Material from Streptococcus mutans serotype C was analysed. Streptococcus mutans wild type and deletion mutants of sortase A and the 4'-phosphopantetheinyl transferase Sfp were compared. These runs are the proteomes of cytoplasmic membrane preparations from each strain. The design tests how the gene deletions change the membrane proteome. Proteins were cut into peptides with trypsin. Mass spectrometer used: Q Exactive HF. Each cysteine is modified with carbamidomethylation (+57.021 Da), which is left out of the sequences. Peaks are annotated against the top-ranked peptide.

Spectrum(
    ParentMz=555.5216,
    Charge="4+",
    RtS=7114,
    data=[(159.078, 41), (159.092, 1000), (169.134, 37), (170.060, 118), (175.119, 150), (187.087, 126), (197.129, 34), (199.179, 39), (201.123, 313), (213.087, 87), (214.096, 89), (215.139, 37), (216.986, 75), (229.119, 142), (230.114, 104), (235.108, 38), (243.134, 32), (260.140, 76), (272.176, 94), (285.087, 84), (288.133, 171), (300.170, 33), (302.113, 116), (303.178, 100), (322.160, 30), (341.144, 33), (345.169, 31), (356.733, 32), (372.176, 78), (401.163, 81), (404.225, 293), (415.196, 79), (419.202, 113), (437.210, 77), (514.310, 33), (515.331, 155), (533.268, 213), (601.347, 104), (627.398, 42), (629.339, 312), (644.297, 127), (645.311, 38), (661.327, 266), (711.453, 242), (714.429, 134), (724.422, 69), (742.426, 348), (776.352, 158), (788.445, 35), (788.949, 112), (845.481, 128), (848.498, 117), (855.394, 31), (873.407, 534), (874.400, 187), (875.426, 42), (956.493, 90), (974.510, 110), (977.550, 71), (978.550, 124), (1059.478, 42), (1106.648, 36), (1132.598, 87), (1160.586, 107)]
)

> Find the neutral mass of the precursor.
It is 2218.057 Da, since (m/z − 1.00728) × 4 gives that value.

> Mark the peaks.
- 175.119: y1 +R
- 303.178: y2 +Q
- 404.225: y3 +T
- 533.268: y4 +E
- 661.327: y5 +Q
- 776.352: y6 +D
- 873.407: y7 +P
- 437.210: y7^2
- 1059.478: y8 +W
- 419.202: b3 +DFR
- 629.339: b5 +PL
- 742.426: b6 +L
- 974.510: b8 +MT
- 1160.586: b9 +W
- 644.297: y5-NH3
- 322.160: y5-H2O^2
- 855.394: y7-H2O
- 724.422: b6-H2O
- 956.493: b8-H2O
- 235.108: a2
- 601.347: a5
- 714.429: a6
- 1132.598: a9
- 213.087: internal-PD
- 230.114: internal-TQ
- 260.140: internal-TW-CO
- 288.133: internal-TW
- 341.144: internal-PDQ
- 514.310: internal-FRPL
- 159.092: imm. W

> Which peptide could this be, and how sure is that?
  DFRPLLMTWWPDQETQR [99%]
Probably mixed in: IWDILEEVIKEHPVLLNR (4+), giving b2 300.170, b3 415.196, y4 515.331, y6 711.453, y8 977.550